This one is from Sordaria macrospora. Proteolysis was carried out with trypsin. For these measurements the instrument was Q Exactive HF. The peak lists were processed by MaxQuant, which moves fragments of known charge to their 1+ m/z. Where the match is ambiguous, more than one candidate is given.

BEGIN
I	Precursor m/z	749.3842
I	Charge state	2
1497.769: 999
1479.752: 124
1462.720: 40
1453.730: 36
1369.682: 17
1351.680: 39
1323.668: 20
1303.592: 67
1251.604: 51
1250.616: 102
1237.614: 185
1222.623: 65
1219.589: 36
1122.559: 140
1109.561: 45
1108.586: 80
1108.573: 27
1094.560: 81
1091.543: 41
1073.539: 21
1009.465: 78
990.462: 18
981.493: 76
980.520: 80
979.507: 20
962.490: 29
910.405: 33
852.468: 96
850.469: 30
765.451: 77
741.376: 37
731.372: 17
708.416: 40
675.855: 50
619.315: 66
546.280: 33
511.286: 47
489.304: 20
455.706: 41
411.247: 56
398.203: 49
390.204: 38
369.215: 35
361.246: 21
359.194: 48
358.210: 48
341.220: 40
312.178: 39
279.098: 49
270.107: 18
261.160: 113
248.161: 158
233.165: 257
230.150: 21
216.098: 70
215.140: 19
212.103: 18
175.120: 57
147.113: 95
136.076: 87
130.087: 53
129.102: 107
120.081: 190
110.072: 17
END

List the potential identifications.
* GAQYVEFDVQLTK (99%)

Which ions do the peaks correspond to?
imm F at 120.081, y1-H2O at 129.102, y1-NH3 at 130.087, imm Y at 136.076, y1 at 147.113, y2-H2O at 230.150, y2 at 248.161, internal VQL at 341.220, y3 at 361.246, y4 at 489.304, y7 at 850.469, b8 at 910.405, y8-NH3 at 962.490, y8 at 979.507, b9 at 1009.465, b11 at 1250.616, parent at 1497.769

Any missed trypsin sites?
Zero missed sites.

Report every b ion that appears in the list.
b8, b9 and b11.